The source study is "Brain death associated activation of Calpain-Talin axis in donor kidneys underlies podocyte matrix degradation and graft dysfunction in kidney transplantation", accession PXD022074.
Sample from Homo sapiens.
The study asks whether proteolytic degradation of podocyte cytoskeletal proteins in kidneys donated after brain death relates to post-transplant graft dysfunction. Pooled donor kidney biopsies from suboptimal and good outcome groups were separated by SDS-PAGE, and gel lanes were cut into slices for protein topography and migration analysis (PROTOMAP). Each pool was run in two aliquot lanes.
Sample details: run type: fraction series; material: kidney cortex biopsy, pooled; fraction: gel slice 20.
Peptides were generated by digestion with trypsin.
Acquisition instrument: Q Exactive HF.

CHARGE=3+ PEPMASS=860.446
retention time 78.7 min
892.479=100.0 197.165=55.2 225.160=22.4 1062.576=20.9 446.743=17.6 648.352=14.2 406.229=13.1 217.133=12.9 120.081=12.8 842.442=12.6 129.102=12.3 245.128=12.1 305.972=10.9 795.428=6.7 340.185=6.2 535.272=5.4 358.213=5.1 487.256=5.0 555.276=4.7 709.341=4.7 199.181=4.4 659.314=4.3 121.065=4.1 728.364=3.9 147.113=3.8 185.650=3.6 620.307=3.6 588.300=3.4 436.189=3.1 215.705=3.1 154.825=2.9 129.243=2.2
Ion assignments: 120.081 imm. F; 129.102 y1-H2O; 147.113 y1; 197.165 a2; 217.133 internal-PF-CO; 225.160 b2; 245.128 internal-PF; 340.185 b3; 358.213 internal-IPF; 406.229 y4; 446.743 y8 2+; 487.256 internal-PFLE; 535.272 y5; 555.276 b5; 588.300 internal-PFLET; 648.352 y6; 659.314 b12 2+; 709.341 b7-H2O; 795.428 y7; 892.479 y8; 1062.576 y10
Best candidate: (+26.02)-VVDNTTAKEFADSLGIPFLETSAK, unlikely, 35%; alternatively another sequence or form, likely, 65%
Precursor neutral mass: 2578.316 Da